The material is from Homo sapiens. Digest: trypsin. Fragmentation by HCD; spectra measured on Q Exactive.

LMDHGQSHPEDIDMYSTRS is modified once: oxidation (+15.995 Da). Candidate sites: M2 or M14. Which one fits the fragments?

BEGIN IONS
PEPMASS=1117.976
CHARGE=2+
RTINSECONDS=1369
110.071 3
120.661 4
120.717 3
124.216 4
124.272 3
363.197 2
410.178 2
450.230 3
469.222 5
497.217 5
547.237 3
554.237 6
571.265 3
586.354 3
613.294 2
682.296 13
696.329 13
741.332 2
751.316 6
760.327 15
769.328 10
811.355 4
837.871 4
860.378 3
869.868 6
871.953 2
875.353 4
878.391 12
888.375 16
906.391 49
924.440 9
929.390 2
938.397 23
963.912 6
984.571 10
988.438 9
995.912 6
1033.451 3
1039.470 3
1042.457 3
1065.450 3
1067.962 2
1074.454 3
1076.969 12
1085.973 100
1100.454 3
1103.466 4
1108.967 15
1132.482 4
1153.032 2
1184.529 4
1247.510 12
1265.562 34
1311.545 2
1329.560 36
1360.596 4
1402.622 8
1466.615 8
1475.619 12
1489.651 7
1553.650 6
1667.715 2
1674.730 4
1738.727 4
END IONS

M14 bears the modification, and the peptide is LMDHGQSHPEDIDM(ox)YSTRS. b8 at 906.391, y16 2+ at 938.397 and y11 at 1329.560 can be explained by M14 but not by M2.

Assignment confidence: firm
Interpreted peaks:
110.071  Imm-H
363.197  y3
410.178  int HGQS
450.230  y4
469.222  a4
497.217  b4
554.237  b5
613.294  y5
682.296  b6
696.329  y6-CH4SO
741.332  a7
751.316  b7-H2O
760.327  y6
769.328  b7
811.355  y7-CH4SO
837.871  y15-CH4SO 2+
869.868  y15 2+
875.353  y7
878.391  a8
888.375  b8-H2O
906.391  b8
924.440  y8-CH4SO
929.390  y16-H2O 2+
938.397  y16 2+
963.912  y17-CH4SO 2+
988.438  y8
995.912  y17 2+
1039.470  y9-CH4SO
1065.450  b18 2+
1085.973  prec-CH4SO 2+
1103.466  y9
1108.967  prec-H2O 2+
1132.482  b10
1247.510  b11
1265.562  y11-CH4SO
1311.545  y11-H2O
1329.560  y11
1360.596  b12
1402.622  y12-CH4SO
1466.615  y12
1475.619  b13
1489.651  y13-CH4SO
1553.650  y13
1674.730  y15-CH4SO
1738.727  y15